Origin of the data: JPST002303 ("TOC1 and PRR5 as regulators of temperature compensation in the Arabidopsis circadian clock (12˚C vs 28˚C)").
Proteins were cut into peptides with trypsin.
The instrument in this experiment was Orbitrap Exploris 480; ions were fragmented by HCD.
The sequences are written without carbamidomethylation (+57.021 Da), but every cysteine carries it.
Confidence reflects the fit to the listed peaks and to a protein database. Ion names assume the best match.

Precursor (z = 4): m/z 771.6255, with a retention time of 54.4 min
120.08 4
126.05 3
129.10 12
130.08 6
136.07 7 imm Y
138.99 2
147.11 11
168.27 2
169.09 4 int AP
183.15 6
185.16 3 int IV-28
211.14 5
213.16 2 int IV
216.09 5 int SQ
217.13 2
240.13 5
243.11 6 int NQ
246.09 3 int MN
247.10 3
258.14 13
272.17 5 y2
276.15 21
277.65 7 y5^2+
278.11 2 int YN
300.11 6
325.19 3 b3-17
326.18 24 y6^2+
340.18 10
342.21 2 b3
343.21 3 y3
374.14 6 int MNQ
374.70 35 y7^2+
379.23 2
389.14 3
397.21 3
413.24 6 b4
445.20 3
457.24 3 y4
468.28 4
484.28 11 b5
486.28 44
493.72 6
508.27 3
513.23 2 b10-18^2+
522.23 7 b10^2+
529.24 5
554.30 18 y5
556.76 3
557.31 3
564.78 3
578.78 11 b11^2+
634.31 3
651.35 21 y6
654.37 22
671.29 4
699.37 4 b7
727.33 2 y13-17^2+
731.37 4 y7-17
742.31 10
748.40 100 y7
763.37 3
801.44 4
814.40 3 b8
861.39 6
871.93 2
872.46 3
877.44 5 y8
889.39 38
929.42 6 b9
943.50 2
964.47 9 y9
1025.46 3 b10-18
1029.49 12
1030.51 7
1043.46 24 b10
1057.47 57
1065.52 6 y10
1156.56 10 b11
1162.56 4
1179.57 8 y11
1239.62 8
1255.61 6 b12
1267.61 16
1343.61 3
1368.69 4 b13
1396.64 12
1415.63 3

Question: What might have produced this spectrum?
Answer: KNVAASQDDNIVLMNQYNTSEPPPNAPR
Match confidence: secure

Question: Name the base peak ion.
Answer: m/z 748.40 is y7: the last 7 residues (PPPNAPR), charge 1+.